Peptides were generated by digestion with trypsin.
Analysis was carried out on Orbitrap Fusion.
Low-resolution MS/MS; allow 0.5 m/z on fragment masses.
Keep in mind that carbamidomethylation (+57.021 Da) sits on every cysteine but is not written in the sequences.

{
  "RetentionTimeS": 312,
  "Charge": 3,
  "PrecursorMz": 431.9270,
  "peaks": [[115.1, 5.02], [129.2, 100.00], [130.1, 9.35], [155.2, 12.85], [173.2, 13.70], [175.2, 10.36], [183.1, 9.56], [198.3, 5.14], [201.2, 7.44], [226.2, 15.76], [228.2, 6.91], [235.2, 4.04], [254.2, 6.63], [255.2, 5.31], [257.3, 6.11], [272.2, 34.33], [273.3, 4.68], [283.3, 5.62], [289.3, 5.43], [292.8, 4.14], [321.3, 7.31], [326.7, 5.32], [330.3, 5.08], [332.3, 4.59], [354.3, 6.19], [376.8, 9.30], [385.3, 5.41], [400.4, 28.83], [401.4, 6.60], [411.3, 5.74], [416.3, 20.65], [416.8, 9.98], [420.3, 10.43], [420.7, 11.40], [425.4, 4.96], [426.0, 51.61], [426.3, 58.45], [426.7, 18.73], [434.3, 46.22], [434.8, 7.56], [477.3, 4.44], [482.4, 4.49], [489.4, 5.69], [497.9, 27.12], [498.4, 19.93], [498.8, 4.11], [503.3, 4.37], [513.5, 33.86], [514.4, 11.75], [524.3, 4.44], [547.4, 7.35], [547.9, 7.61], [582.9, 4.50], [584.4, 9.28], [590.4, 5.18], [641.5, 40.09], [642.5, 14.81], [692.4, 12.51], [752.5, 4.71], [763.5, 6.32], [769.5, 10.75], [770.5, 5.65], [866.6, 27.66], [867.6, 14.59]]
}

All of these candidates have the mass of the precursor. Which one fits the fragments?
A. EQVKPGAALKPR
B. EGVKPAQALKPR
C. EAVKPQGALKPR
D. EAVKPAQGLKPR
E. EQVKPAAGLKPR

Result: C, EAVKPQGALKPR. b and y ions matched to peaks: 8 for A, 8 for B, 16 for C, 12 for D and 8 for E.

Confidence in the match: firm
Ion assignments: a2 173.2, y1 175.2, b2-H2O 183.1, b2 201.2, y2 272.2, y5++ 292.8, y6++ 321.3, y7++ 385.3, y3 400.4, y3 isotope 401.4, b4-NH3 411.3, p-H2O+++ 426.3, y9++ 497.9, y4 513.5, y4 isotope 514.4, y10++ 547.4, y11++ 582.9, y5 584.4, y6 641.5, y6 isotope 642.5, b7-H2O 692.4, b8-H2O 763.5, y7 769.5, y7 isotope 770.5, y8 866.6, y8 isotope 867.6